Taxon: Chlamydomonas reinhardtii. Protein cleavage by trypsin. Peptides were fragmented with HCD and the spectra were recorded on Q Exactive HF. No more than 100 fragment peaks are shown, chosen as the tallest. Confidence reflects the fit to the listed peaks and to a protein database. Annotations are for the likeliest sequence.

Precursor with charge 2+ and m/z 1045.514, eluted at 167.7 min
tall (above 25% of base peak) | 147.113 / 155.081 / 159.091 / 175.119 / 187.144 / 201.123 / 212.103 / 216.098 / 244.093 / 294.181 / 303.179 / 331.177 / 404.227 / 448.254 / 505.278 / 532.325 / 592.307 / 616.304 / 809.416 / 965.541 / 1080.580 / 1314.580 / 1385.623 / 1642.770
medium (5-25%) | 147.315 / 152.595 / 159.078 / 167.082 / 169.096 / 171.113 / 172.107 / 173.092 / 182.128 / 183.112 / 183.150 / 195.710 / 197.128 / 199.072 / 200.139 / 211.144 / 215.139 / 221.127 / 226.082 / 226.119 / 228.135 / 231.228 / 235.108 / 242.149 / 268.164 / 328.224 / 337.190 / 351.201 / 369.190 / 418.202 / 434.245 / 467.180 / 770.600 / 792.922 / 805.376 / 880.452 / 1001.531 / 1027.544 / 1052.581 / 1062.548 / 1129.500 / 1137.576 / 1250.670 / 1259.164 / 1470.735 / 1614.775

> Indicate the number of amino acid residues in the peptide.
Residue count: 19.

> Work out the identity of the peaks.
y1	147.113
y2	294.181
y3	351.201
y4	448.254
y5	505.278
y6	592.307
y15++	792.922
b2	244.093
b11	1314.580
b12	1385.623
b15	1642.770
y10-NH3	1001.531
b2-H2O	226.082
a2	216.098
a15	1614.775
internal GPG	212.103
internal PDR	369.190

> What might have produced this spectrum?
NEFDPDRTPLEALSGPGFK [99%]

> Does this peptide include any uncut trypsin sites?
Yes; the enzyme missed 1, after R7.

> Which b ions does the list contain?
b2, b11, b12 and b15.

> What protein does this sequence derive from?
Uncharacterized protein (CHLRE_14g630200v5, A0A2K3CYM6), residues 289 to 307.